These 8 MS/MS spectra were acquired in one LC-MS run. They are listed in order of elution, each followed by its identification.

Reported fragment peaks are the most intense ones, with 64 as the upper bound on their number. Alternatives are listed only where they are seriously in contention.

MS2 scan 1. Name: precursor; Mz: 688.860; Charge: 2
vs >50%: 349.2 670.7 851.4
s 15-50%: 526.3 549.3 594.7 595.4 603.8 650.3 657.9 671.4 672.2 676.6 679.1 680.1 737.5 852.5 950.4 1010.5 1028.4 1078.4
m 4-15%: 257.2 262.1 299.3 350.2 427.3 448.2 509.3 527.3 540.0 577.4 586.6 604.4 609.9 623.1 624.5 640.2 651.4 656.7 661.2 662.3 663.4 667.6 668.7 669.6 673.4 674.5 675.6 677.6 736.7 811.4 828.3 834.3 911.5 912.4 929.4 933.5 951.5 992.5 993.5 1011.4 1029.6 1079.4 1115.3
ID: AVQQVNSTTVSSR (prob. 0.99)
Protein's organism: Pisum sativum | Residues the ladder does not order: A1-V2, S12-R13
Explained peaks: 262.1 y2, 349.2 y3, 350.2 y3 isotope, 427.3 b4, 448.2 y4, 509.3 b5-NH3, 526.3 b5, 527.3 b5 isotope, 549.3 y5, 594.7 y11-H2O^2+, 603.8 y11^2+, 640.2 b6, 650.3 y6, 651.4 y6 isotope, 811.4 b8-NH3, 828.3 b8, 834.3 y8-NH3, 851.4 y8, 852.5 y8 isotope, 911.5 b9-H2O, 929.4 b9, 933.5 y9-NH3, 950.4 y9, 951.5 y9 isotope, 1010.5 b10-H2O, 1028.4 b10, 1029.6 b10 isotope, 1078.4 y10, 1079.4 y10 isotope

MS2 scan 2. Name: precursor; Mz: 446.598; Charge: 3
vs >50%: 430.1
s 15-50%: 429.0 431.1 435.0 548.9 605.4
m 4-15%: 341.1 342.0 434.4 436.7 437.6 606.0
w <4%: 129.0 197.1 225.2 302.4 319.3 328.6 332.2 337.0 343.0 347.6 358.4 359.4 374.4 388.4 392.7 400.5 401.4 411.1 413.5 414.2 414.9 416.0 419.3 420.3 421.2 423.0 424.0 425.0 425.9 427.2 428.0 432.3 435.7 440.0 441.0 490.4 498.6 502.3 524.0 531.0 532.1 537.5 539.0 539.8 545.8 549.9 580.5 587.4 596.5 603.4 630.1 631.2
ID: KITFTGSTAVGKK (prob. 0.99)
Protein's organism: Pisum sativum | Residues the ladder does not order: T3-F4, T5-T8, A9-V10, G11-K13
Explained peaks: 332.2 y3, 425.0 y9^2+, 502.3 y5, 539.8 y11-H2O^2+, 548.9 y11^2+, 605.4 y12^2+

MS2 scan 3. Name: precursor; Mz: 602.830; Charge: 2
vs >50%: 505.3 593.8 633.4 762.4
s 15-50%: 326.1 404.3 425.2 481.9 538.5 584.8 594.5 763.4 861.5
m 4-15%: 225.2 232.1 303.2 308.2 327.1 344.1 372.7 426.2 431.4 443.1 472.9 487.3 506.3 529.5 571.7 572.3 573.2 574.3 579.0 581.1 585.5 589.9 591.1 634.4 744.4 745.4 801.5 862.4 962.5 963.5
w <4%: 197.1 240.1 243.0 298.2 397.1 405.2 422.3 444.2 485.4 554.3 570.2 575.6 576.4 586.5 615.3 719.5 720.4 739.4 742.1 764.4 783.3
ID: (ac)-SLTVEKTTAGR (prob. 0.99)
Protein's organism: Pisum sativum | Residues the ladder does not order: G10-R11
Explained peaks: 225.2 b2-H2O, 232.1 y2, 303.2 y3, 326.1 b3-H2O, 344.1 b3, 404.3 y4, 405.2 y4 isotope, 425.2 b4-H2O, 426.2 b4-H2O isotope, 431.4 y8^2+, 443.1 b4, 444.2 b4 isotope, 481.9 y9^2+, 505.3 y5, 506.3 y5 isotope, 538.5 y10^2+, 554.3 b5-H2O, 572.3 b5, 593.8 prec-H2O^2+, 615.3 y6-H2O, 633.4 y6, 634.4 y6 isotope, 744.4 y7-H2O, 762.4 y7, 763.4 y7 isotope, 783.3 b7-H2O, 801.5 b7, 861.5 y8, 862.4 y8 isotope, 962.5 y9, 963.5 y9 isotope

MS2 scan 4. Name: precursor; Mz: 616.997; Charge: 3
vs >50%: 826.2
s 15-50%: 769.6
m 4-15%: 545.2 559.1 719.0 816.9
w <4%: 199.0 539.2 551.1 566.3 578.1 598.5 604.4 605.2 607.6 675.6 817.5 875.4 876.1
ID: VVLTSSMAAVAYNRNPR (prob. 0.90)
Protein's organism: Pisum sativum | Residues the ladder does not order: S6-R17
Explained peaks: 199.0 b2, 551.1 y15^3+, 675.6 y12^2+, 719.0 y13^2+, 769.6 y14^2+, 816.9 y15-H2O^2+, 826.2 y15^2+

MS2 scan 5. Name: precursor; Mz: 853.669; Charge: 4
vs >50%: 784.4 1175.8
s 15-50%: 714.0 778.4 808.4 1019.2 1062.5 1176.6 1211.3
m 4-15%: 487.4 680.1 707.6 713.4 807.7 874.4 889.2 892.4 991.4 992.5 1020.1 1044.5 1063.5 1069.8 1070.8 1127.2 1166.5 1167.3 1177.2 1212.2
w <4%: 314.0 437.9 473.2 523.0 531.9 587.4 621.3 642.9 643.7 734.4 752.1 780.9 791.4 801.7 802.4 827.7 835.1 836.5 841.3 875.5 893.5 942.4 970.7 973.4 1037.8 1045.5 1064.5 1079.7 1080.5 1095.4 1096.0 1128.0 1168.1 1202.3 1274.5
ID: KAEEYLGTVAPDTPYSEFEHRFQEIGLER (prob. 0.99)
Residues the ladder does not order: K1-Y5, V9-A10, S16-E19, H20-R29
Explained peaks: 621.3 b5, 642.9 y10^2+, 713.4 y17^3+, 734.4 b6, 784.4 y19^3+, 791.4 b7, 807.7 y20^3+ or b21^3+, 889.2 y14^2+, 892.4 b8, 893.5 b8 isotope, 970.7 y15^2+, 991.4 y8 or b9, 1019.2 y16^2+, 1044.5 b10-H2O, 1062.5 b10, 1063.5 b10 isotope, 1069.8 y17^2+, 1127.2 y18^2+, 1166.5 y19-H2O^2+, 1175.8 y19^2+, 1211.3 y20^2+ or b21^2+

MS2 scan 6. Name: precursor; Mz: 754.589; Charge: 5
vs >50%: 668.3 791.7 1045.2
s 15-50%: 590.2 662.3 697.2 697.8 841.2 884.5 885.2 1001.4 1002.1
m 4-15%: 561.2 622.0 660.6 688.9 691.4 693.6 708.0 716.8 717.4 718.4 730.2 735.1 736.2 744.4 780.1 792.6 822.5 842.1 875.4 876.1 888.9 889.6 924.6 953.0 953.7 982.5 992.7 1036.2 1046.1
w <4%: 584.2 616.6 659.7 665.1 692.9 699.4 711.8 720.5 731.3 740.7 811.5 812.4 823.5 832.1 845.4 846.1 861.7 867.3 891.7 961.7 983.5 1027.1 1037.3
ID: VVHGIDVFDPKFNIVSPGADQTIYFPYTETSRR (prob. 0.90)
Residues the ladder does not order: V1-V7, F8-D9, P10-N13, P17-R33
Explained peaks: 590.2 b16^3+, 662.3 y17-H2O^3+ or y17-NH3^3+, 668.3 y17^3+, 697.2 y18^3+, 720.5 b7, 735.1 b13^2+, 791.7 b14^2+, 841.2 b15^2+, 875.4 b16-H2O^2+, 884.5 b16^2+, 982.5 b9, 983.5 b9 isotope, 1001.4 y17^2+, 1045.2 y18^2+

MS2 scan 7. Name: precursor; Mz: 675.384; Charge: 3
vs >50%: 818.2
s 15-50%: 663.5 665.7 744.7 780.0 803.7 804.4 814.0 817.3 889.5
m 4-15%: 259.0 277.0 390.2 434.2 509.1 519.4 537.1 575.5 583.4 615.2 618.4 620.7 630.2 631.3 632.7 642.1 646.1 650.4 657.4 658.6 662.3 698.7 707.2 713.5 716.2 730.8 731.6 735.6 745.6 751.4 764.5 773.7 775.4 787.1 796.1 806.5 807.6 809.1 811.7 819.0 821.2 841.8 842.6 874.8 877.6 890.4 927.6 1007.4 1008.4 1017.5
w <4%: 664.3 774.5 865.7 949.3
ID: (ac)-SFLFGGDKIKGTLVLMQK (prob. 0.90)
Protein's organism: Pisum sativum | Residues the ladder does not order: G6-D7, K8-I9, G11-L13, V14-K18
Explained peaks: 277.0 b2, 390.2 b3, 618.4 y5, 630.2 y11^2+, 632.7 y17^3+, 713.5 y6-H2O, 716.2 y13^2+, 735.6 y14-H2O^2+, 744.7 y14^2+, 809.1 y15-H2O^2+, 818.2 y15^2+, 874.8 y16^2+, 889.5 y8, 890.4 y8 isotope, 1007.4 b9, 1008.4 b9 isotope, 1017.5 y9

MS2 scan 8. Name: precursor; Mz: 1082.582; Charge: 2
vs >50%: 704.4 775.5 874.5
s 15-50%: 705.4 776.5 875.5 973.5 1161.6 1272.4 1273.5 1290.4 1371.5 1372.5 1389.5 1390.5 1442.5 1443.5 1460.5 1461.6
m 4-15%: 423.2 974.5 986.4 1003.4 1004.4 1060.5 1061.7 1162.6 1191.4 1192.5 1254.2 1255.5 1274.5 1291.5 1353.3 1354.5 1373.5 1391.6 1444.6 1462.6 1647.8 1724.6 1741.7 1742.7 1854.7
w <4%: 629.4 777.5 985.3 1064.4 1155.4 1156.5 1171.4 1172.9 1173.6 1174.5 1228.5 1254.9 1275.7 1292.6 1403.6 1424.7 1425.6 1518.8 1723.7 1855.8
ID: GVFNVEDEITSVVAPAILYK (prob. 0.99)
Residues the ladder does not order: G1-V5, E8-I9, P15-I17, Y19-K20
Explained peaks: 423.2 y3, 704.4 y6, 705.4 y6 isotope, 775.5 y7, 776.5 y7 isotope, 874.5 y8, 875.5 y8 isotope, 973.5 y9, 974.5 y9 isotope, 985.3 b9-H2O, 986.4 b9-NH3, 1003.4 b9, 1004.4 b9 isotope, 1060.5 y10, 1061.7 y10 isotope, 1161.6 y11, 1162.6 y11 isotope, 1173.6 b11-H2O, 1191.4 b11, 1192.5 b11 isotope, 1272.4 b12-H2O, 1290.4 b12, 1291.5 b12 isotope, 1371.5 b13-H2O, 1389.5 b13, 1390.5 b13 isotope, 1403.6 y13, 1442.5 b14-H2O, 1443.5 b14-H2O isotope, 1460.5 b14, 1461.6 b14 isotope, 1518.8 y14, 1647.8 y15, 1723.7 b17-H2O, 1741.7 b17, 1742.7 b17 isotope, 1854.7 b18, 1855.8 b18 isotope

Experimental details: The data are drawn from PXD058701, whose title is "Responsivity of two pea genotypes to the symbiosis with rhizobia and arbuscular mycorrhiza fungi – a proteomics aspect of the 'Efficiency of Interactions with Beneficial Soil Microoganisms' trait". Source species: Lathyrus oleraceus. The study compares root proteome responses of a highly symbiotically responsive pea genotype (k-8274) and a low-responsive genotype (k-3358) grown in non-sterile soil. Plants were left uninoculated, given mineral nitrogen, inoculated with rhizobia, or co-inoculated with rhizobia and arbuscular mycorrhizal fungi, and roots were harvested after four weeks. This deposit holds only a subset of runs (control and rhizobia plus AMF). Roots ground frozen, phenol extraction with methanol/ammonium acetate precipitation, TCEP/iodoacetamide, trypsin digestion, C18 stage-tip cleanup; label-free nanoLC (PepMap C18) DDA on LTQ-Orbitrap XL. Experimental condition: strain: k-8274 (cv. Vendevil, highly responsive); material: root; treatment: Rhizobium leguminosarum bv. viciae RCAM 1026 + arbuscular mycorrhizal fungi; time: 4 weeks growth; medium: non-sterile soil. Protease: trypsin. Precursor fragmentation: CID. Low-resolution MS/MS; allow 0.5 m/z on fragment masses.